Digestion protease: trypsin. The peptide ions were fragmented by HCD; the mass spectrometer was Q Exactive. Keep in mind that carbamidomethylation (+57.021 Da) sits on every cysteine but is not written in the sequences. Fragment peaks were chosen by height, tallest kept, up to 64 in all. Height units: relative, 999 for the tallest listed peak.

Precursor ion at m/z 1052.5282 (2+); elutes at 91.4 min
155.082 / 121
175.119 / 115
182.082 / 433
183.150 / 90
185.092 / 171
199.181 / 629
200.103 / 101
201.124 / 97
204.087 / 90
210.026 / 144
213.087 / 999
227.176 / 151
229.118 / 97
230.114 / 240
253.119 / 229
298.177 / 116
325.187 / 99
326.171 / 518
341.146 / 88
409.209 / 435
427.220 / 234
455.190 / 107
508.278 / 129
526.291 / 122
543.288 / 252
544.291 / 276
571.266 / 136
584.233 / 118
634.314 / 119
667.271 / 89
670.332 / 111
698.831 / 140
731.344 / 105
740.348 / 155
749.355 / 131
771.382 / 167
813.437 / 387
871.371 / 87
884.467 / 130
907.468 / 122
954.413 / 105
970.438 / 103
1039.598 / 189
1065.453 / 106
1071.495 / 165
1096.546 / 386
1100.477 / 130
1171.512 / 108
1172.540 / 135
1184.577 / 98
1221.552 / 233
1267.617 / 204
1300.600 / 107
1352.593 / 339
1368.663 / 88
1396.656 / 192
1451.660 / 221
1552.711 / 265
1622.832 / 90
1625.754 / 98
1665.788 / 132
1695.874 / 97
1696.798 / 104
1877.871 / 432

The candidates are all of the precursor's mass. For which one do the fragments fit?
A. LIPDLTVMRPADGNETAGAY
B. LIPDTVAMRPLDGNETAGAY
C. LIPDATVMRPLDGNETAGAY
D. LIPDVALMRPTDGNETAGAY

A fits best.

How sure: 99%
Matched peaks:
a2: 199.181
internal IPD: 326.171
y1: 182.082
y18: 1877.871
y13: 1352.593
y15: 1552.711
internal TAG: 230.114
internal PDLT: 427.220
y12: 1221.552
y2: 253.119
y14: 1451.660
b9: 1039.598
b2: 227.176
y16: 1665.788
internal PDLTV: 526.291
internal PADGNE: 584.233
internal PADGN: 455.190
y11: 1065.453
internal AGA: 200.103
b15: 1622.832
internal PADG: 341.146